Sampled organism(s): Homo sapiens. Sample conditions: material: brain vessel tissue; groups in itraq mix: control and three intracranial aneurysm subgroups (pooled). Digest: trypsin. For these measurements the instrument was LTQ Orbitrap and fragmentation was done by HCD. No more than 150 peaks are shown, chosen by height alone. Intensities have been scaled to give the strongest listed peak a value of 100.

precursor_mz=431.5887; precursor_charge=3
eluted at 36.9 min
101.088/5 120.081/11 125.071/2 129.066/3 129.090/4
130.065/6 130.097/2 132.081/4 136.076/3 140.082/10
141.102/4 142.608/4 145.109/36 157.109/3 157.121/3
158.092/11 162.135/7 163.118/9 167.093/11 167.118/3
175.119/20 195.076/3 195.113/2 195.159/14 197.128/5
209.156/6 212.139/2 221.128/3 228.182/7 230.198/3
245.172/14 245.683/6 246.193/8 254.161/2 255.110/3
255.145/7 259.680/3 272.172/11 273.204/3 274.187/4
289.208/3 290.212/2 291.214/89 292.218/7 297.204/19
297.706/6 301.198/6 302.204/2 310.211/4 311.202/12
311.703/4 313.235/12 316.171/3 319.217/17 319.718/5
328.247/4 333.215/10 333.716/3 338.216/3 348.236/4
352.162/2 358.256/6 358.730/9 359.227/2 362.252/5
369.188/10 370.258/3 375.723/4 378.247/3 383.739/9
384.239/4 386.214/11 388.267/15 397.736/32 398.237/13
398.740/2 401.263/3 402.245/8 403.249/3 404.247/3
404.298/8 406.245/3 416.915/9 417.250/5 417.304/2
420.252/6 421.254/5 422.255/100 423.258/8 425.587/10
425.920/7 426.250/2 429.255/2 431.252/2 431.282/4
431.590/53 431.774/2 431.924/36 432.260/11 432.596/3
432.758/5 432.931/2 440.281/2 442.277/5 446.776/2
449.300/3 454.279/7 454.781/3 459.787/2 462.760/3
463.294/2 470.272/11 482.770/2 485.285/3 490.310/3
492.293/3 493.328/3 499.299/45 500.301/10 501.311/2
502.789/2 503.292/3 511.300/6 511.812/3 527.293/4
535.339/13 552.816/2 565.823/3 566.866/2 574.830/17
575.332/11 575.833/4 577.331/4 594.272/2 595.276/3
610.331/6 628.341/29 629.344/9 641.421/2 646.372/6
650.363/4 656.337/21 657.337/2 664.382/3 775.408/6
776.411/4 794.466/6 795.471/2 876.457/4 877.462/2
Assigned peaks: 175.119 -> y1, 272.172 -> y2, 386.214 -> y3, 499.299 -> y4, 628.341 -> y5, 775.408 -> y6, 876.457 -> y7, 417.304 -> b1, 209.156 -> b1^2, 259.680 -> b2^2, 333.215 -> b3^2, 794.466 -> b4, 397.736 -> b4^2, 454.279 -> b5^2, 511.300 -> b6^2, 157.109 -> y1-H2O, 158.092 -> y1-NH3, 254.161 -> y2-H2O, 255.145 -> y2-NH3, 369.188 -> y3-NH3, 610.331 -> y5-H2O, 502.789 -> b6-NH3^2, 425.587 -> prec-H2O^3, 431.590 -> prec^3, 120.081 -> immonium F, 145.109 -> intact tag, 333.716 -> b3^2 13C, 398.237 -> b4^2 13C, 398.740 -> b4^2 13C2, 425.920 -> prec-H2O^3 13C, 431.924 -> prec^3 13C, 432.260 -> prec^3 13C2, 432.596 -> prec^3 13C3, 454.781 -> b5^2 13C, 500.301 -> y4 13C, 629.344 -> y5 13C, 776.411 -> y6 13C, 795.471 -> b4 13C, 877.462 -> y7 13C
Interpretation: (itraq4)-K(itraq4)TFEINPR, confident
Mods: an iTRAQ 4-plex tag on the N-terminus and an iTRAQ 4-plex tag on K1
Chemical formula: C53[13C]6H97N15[15N]2O15
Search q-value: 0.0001
Order not shown by the fragments: none